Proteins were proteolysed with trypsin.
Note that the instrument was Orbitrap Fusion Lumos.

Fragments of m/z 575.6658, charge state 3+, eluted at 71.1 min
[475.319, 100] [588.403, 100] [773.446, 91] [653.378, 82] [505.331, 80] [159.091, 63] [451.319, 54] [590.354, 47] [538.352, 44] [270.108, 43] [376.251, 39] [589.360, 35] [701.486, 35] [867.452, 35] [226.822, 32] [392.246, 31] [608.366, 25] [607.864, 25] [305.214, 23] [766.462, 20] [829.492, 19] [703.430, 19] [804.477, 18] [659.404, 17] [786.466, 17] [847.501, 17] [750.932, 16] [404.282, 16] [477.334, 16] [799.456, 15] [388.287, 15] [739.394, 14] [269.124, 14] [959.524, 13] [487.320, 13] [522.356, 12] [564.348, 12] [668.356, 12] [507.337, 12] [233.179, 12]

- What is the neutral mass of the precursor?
  The neutral mass is 1723.976 Da, from (m/z − 1.00728) × 3.

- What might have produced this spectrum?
  [TMTpro]-SIPGNWIDSK[TMTpro]
Confidence: confident, 99%
Alternatives: none

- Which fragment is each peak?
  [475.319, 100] [?] [588.403, 100] [?] [773.446, 91] [b5] [653.378, 82] [y3] [505.331, 80] [b2] [159.091, 63] [immonium W] [451.319, 54] [y1] [590.354, 47] [?] [538.352, 44] [y2] [270.108, 43] [?] [376.251, 39] [?] [589.360, 35] [?] [701.486, 35] [?] [867.452, 35] [?] [226.822, 32] [?] [392.246, 31] [b1] [608.366, 25] [?] [607.864, 25] [?] [305.214, 23] [whole tag] [766.462, 20] [y4] [829.492, 19] [?] [703.430, 19] [?] [804.477, 18] [?] [659.404, 17] [b4] [786.466, 17] [?] [847.501, 17] [?] [750.932, 16] [?] [404.282, 16] [?] [477.334, 16] [a2] [799.456, 15] [?] [388.287, 15] [?] [739.394, 14] [?] [269.124, 14] [internal PGN] [959.524, 13] [b6] [487.320, 13] [b2-H2O] [522.356, 12] [?] [564.348, 12] [?] [668.356, 12] [?] [507.337, 12] [?] [233.179, 12] [?]